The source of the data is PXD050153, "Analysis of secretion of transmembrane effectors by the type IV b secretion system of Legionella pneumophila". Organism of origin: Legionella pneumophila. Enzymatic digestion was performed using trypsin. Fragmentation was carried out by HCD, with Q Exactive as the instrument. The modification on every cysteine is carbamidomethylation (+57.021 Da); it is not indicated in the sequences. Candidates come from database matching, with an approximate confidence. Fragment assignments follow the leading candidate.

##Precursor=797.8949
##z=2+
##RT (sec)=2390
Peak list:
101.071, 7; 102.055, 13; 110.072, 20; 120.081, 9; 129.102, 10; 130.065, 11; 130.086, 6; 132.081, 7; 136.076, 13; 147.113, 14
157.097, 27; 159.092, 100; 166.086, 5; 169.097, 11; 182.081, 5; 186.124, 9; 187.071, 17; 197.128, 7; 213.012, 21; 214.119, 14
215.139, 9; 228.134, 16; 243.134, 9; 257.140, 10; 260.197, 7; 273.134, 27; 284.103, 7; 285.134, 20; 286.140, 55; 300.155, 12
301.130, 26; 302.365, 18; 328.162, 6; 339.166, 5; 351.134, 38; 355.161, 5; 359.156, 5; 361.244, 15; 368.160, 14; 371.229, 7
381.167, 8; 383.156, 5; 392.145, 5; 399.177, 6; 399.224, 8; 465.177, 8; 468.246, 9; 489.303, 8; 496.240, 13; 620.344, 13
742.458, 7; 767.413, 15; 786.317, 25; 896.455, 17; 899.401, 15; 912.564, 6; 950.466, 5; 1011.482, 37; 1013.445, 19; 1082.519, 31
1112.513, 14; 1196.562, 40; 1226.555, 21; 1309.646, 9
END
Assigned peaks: Imm-Q = 101.071, Imm-E = 102.055, Imm-F = 120.081, a2 = 129.102, y1-NH3 = 130.086, y1 = 147.113, b2 = 157.097, y2 = 260.197, b3 = 286.140, int. GEL = 300.155, y3 = 361.244, a4 = 371.229, int. DEF = 392.145, b4 = 399.224, y4 = 489.303, b5-NH3 = 496.240, y5 = 620.344, y6 = 767.413, y7 = 896.455, y8 = 1011.482, y9 = 1082.519, y10 = 1196.562, y11 = 1309.646
First choice: VGELNADEFMQTIK, near certain
Formula: C69H111N17O24S
Monoisotopic mass: 1593.7709 Da
Error: +2.8 ppm
Explained intensity: 38%
Neutral mass: 1593.775 Da
Order not fixed by the main ion series: V1-G2